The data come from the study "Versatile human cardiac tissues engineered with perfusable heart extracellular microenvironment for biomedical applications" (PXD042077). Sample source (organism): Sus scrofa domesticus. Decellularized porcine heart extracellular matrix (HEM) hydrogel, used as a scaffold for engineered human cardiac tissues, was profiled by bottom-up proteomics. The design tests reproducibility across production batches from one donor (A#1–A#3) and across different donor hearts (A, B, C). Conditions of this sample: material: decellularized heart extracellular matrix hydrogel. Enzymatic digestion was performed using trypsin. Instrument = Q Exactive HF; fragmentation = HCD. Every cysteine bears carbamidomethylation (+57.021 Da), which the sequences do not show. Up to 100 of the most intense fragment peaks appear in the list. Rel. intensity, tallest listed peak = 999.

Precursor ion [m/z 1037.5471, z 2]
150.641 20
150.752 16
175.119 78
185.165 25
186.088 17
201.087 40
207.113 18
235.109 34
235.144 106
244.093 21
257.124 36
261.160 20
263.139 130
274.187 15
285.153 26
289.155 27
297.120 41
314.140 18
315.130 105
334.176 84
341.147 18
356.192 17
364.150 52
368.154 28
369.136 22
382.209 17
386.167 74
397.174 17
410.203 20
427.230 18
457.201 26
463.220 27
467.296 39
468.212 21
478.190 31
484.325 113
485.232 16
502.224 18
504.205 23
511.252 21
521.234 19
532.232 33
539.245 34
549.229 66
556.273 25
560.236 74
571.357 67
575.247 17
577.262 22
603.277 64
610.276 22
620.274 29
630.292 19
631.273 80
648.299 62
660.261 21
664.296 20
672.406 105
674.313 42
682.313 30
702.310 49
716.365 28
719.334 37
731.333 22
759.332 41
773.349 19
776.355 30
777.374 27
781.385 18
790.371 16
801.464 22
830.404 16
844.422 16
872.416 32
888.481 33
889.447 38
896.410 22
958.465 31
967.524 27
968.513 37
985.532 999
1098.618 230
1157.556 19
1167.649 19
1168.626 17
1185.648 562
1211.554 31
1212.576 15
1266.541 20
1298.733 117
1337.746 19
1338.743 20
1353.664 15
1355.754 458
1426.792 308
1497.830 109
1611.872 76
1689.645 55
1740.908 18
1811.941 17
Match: VYAENAAGLSLPSETSPLVR (firm, 99%)
Formula: C91H148N24O31
Calculated monoisotopic mass: 2073.0742 Da
Precursor mass error: +2.6 ppm
Intensity explained: 80%
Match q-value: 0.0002
Neutral mass: 2073.080 Da
Annotated peaks: 175.119 y1 | 274.187 y2 | 484.325 y4 | 571.357 y5 | 672.406 y6 | 888.481 y8 | 985.532 y9 | 1098.618 y10 | 1185.648 y11 | 1298.733 y12 | 1355.754 y13 | 1426.792 y14 | 1497.830 y15 | 1611.872 y16 | 1740.908 y17 | 1811.941 y18 | 263.139 b2 | 334.176 b3 | 463.220 b4 | 577.262 b5 | 648.299 b6 | 719.334 b7 | 776.355 b8 | 889.447 b9 | 467.296 y4-NH3 | 967.524 y9-H2O | 968.513 y9-NH3 | 1167.649 y11-H2O | 1168.626 y11-NH3 | 1337.746 y13-H2O | 560.236 b5-NH3 | 630.292 b6-H2O | 631.273 b6-NH3 | 702.310 b7-NH3 | 759.332 b8-NH3 | 872.416 b9-NH3 | 958.465 b10-H2O | 235.144 a2 | 186.088 int NA | 201.087 int AE | 207.113 int YA-CO | 235.109 int YA | 244.093 int EN | 257.124 int NAA | 297.120 int AEN-H2O | 315.130 int AEN | 364.150 int YAE | 386.167 int AENA | 478.190 int YAEN | 1338.743 y13-H2O iso1